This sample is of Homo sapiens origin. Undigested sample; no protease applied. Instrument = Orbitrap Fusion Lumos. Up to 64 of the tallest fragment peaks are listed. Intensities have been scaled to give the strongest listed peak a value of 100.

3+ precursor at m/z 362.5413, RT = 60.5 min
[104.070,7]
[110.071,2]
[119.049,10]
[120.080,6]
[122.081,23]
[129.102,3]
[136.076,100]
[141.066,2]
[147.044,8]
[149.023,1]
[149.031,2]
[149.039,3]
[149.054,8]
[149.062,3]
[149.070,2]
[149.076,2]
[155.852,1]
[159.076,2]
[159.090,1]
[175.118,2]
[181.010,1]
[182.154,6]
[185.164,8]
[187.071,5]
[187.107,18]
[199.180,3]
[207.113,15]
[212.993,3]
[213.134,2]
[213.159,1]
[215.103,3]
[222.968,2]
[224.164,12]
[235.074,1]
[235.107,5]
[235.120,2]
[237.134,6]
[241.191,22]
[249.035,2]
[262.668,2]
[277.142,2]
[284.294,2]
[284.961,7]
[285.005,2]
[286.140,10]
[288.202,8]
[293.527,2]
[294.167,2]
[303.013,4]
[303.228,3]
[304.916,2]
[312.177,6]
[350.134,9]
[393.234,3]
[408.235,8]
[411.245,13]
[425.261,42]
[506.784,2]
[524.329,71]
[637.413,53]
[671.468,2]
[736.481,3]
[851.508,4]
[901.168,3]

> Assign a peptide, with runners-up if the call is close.
YADVIVHRL - confident

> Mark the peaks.
m/z 110.071: imm. H
m/z 136.076: imm. Y
m/z 159.076: int. AD-CO
m/z 185.164: int. VI-CO
m/z 187.071: int. AD
m/z 187.107: int. DV-CO
m/z 207.113: a2
m/z 213.134: y3++
m/z 213.159: int. VI
m/z 215.103: int. DV
m/z 235.107: b2
m/z 237.134: int. VH
m/z 262.668: y4++
m/z 286.140: int. ADV
m/z 288.202: y2
m/z 294.167: int. HR
m/z 350.134: b3
m/z 393.234: int. VHR
m/z 408.235: y3-NH3
m/z 425.261: y3
m/z 524.329: y4
m/z 637.413: y5
m/z 736.481: y6
m/z 851.508: y7

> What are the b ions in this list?
b2 and b3.

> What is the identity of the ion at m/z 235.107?
m/z: 235.107 | Ion: b2 | Description: the first 2 residues (YA), charge 1+

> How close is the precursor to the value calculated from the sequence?
The calculated m/z is 362.5416, so the error is -0.8 ppm.

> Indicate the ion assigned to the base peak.
It is imm. Y at m/z 136.076: the immonium ion of tyrosine.